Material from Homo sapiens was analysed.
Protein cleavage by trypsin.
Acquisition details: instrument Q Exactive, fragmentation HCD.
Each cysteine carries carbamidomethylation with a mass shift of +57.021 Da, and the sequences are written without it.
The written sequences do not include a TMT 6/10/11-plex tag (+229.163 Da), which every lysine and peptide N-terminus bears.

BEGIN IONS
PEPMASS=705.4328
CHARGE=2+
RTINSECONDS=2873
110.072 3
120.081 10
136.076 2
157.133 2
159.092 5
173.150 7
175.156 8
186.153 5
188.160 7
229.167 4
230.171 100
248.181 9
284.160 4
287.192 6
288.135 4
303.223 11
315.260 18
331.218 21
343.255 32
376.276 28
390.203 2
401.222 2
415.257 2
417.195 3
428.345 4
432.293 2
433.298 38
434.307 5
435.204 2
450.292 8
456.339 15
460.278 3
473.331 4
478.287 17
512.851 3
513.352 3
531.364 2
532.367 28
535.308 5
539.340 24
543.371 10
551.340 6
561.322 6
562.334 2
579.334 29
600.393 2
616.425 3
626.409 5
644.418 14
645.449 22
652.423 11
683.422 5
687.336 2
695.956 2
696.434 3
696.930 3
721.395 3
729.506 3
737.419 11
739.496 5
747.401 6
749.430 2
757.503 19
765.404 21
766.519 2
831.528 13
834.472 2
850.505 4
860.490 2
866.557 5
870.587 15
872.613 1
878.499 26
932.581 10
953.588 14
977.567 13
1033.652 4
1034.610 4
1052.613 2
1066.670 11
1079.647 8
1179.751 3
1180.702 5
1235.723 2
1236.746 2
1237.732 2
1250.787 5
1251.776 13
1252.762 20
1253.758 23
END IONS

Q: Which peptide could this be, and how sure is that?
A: {"TFTWLVGK": "very strong, 99%"}

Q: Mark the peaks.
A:
m/z 376.276: y1
m/z 433.298: y2
m/z 532.367: y3
m/z 645.449: y4
m/z 831.528: y5
m/z 932.581: y6
m/z 1079.647: y7
m/z 331.218: b1
m/z 478.287: b2
m/z 579.334: b3
m/z 878.499: b5
m/z 977.567: b6
m/z 460.278: b2-18
m/z 561.322: b3-18
m/z 747.401: b4-18
m/z 860.490: b5-18
m/z 303.223: a1
m/z 450.292: a2
m/z 551.340: a3
m/z 850.505: a5
m/z 696.434: parent-18(2+)
m/z 401.222: int TWL
m/z 417.195: int FTW-18
m/z 435.204: int FTW
m/z 120.081: immonium F
m/z 159.092: immonium W
m/z 230.171: tag ion
m/z 696.930: parent-18(2+) iso1

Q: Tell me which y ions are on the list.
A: y1, y2, y3, y4, y5, y6 and y7.

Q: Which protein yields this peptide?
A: Unconventional myosin-Ic (MYO1C, O00159), residues 389 to 396.

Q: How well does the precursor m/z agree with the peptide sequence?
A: Using the theoretical m/z of 705.4315, one obtains an error of +1.9 ppm.

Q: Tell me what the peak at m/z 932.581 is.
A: m/z 932.581 represents y6, namely the last 6 residues (TWLVGK), charge 1+.